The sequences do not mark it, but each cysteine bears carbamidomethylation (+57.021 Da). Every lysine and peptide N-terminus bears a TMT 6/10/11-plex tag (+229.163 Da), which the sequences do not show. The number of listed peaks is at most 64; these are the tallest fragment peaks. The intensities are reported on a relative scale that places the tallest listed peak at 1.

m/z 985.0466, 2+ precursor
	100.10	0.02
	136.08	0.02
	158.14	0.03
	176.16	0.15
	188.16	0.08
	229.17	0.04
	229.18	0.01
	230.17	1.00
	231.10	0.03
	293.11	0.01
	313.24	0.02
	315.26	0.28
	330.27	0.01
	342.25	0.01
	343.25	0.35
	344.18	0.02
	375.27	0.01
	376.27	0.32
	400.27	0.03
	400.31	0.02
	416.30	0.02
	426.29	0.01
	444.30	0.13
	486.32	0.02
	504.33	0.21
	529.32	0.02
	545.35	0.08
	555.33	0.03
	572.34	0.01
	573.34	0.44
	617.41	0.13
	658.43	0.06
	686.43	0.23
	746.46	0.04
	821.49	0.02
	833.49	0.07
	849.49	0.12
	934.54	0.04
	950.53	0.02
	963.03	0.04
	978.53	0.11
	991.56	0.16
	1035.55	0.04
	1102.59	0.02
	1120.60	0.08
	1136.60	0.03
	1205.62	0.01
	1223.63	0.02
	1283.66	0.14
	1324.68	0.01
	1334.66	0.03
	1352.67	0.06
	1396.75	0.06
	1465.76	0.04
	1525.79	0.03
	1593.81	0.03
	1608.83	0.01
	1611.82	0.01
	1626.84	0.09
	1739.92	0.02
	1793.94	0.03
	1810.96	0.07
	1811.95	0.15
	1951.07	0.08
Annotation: 376.27 [y1+] | 504.33 [y2+] | 617.41 [y3+] | 746.46 [y4+] | 833.49 [y5+] | 934.54 [y6+] | 991.56 [y7+] | 1120.60 [y8+] | 1283.66 [y9+] | 1396.75 [y10+] | 1525.79 [y11+] | 1626.84 [y12+] | 343.25 [b1+] | 444.30 [b2+] | 573.34 [b3+] | 686.43 [b4+] | 849.49 [b5+] | 978.53 [b6+] | 1035.55 [b7+] | 1136.60 [b8+] | 1223.63 [b9+] | 1352.67 [b10+] | 1465.76 [b11+] | 1593.81 [b12+] | 486.32 [y2-H2O+] | 1102.59 [y8-H2O+] | 1608.83 [y12-H2O+] | 426.29 [b2-H2O+] | 555.33 [b3-H2O+] | 1205.62 [b9-H2O+] | 1334.66 [b10-H2O+] | 315.26 [a1+] | 416.30 [a2+] | 545.35 [a3+] | 658.43 [a4+] | 821.49 [a5+] | 950.53 [a6+] | 1324.68 [a10+] | 231.10 [internal TE] | 293.11 [internal YE] | 344.18 [internal TEI] | 136.08 [immonium Y] | 230.17 [whole tag]
Peptide candidates: {"ITEIYEGTSEIQK": "very high"}
Formula: C82[13C]8H147N17[15N]2O29
Calculated mass: 1968.0821 Da
Error: -1.8 ppm
Bond coverage: 12 of 12
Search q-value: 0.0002
From protein: Short-chain specific acyl-CoA dehydrogenase, mitochondrial (NEMVEDRAFT_v1g179716, A7RMA8)
Location: 394-406
Neutral mass: 1968.079 Da
Order taken from the database: none

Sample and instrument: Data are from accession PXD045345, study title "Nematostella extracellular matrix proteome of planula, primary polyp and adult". Origin (species): Nematostella vectensis. Conditions of this sample: material: decellularized mesoglea (extracellular matrix). Protein cleavage by trypsin. Instrument: Q Exactive.